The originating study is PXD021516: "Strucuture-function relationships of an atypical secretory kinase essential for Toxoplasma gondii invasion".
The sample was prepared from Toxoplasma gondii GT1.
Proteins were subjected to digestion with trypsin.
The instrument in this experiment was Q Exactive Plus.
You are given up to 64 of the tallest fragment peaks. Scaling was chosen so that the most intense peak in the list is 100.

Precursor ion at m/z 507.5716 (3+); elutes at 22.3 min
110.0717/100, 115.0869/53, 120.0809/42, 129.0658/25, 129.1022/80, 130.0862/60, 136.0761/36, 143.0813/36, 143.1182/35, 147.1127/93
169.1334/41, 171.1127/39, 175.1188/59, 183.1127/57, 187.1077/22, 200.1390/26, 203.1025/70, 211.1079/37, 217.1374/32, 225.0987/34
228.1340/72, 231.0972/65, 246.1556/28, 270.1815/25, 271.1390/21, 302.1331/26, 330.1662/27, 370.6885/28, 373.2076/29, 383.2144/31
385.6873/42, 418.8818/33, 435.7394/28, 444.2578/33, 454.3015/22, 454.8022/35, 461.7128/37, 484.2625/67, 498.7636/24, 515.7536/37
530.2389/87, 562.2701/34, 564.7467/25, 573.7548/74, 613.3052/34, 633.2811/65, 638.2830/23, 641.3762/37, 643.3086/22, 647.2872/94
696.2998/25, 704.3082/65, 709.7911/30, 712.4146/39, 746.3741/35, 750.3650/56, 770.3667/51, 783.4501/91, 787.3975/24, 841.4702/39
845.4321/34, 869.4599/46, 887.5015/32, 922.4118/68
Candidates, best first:
1. LNFSHGDHETHAR (prob. 99%)
Share of listed intensity explained: 36% | Bond coverage: 11 of 12 | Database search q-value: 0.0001 | Source protein: Pyruvate kinase (TGGT1_256760, A0A125YPV3) | Residues: 87-99 | Organism: Toxoplasma gondii | Observed mass: 1519.693 Da | Residues whose order the peaks leave open: G6-D7
Assigned peaks: 110.0717 is H immonium | 647.2872 is y11^2 | 530.2389 is y9^2 | 573.7548 is y10^2 | 228.1340 is b2 | 922.4118 is y8 | 484.2625 is y4 | 704.3082 is y12^2 | 175.1188 is y1 | 750.3650 is y6 | 120.0809 is F immonium | 211.1079 is b2-NH3 | 461.7128 is y8^2 | 613.3052 is y5 | 383.2144 is y3 | 246.1556 is y2 | 200.1390 is a2 | 564.7467 is y10-H2O^2 | 638.2830 is b11^2